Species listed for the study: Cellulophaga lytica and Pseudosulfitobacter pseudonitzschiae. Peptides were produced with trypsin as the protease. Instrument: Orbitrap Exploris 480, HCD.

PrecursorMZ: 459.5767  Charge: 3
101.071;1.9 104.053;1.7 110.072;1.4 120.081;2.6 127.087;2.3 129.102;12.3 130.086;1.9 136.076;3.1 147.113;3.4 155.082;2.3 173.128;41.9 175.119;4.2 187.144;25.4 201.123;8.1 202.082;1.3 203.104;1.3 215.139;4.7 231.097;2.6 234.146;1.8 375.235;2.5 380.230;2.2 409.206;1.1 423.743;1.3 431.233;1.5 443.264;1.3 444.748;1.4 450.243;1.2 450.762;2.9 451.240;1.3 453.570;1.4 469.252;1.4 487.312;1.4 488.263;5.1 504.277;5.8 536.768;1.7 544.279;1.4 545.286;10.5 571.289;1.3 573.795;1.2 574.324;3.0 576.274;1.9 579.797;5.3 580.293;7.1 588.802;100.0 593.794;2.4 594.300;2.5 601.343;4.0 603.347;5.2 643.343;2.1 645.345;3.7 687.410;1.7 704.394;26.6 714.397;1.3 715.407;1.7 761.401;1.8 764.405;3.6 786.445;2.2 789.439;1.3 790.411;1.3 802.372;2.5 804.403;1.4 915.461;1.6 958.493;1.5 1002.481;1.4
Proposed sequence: SLSNSERVEISR
Estimated probability: 0.99
Mods: none | Theoretical neutral mass: 1375.7056 Da | Mass error: +2.0 ppm | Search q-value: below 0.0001 | Source protein: Uncharacterized protein (Celly_3167, F0REG9) | Organism: Cellulophaga lytica | Precursor neutral mass: 1375.708 Da
Identified fragments:
101.071;1.9(?) 104.053;1.7(?) 110.072;1.4(?) 120.081;2.6(?) 127.087;2.3(?) 129.102;12.3(?) 130.086;1.9(?) 136.076;3.1(?) 147.113;3.4(?) 155.082;2.3(?) 173.128;41.9(a2+) 175.119;4.2(y1+) 187.144;25.4(?) 201.123;8.1(b2+) 202.082;1.3(internal SN) 203.104;1.3(?) 215.139;4.7(?) 231.097;2.6(?) 234.146;1.8(?) 375.235;2.5(y3+) 380.230;2.2(y6++) 409.206;1.1(?) 423.743;1.3(?) 431.233;1.5(?) 443.264;1.3(?) 444.748;1.4(y7++) 450.243;1.2(?) 450.762;2.9(?) 451.240;1.3(?) 453.570;1.4(precursor-H2O+++) 469.252;1.4(?) 487.312;1.4(?) 488.263;5.1(y8++) 504.277;5.8(y4+) 536.768;1.7(y9-NH3++) 544.279;1.4(?) 545.286;10.5(y9++) 571.289;1.3(?) 573.795;1.2(?) 574.324;3.0(?) 576.274;1.9(?) 579.797;5.3(y10-H2O++) 580.293;7.1(y10-NH3++) 588.802;100.0(y10++) 593.794;2.4(?) 594.300;2.5(?) 601.343;4.0(?) 603.347;5.2(y5+) 643.343;2.1(?) 645.345;3.7(y11++) 687.410;1.7(?) 704.394;26.6(?) 714.397;1.3(?) 715.407;1.7(?) 761.401;1.8(?) 764.405;3.6(?) 786.445;2.2(?) 789.439;1.3(?) 790.411;1.3(?) 802.372;2.5(?) 804.403;1.4(?) 915.461;1.6(?) 958.493;1.5(y8-NH3+) 1002.481;1.4(b9+)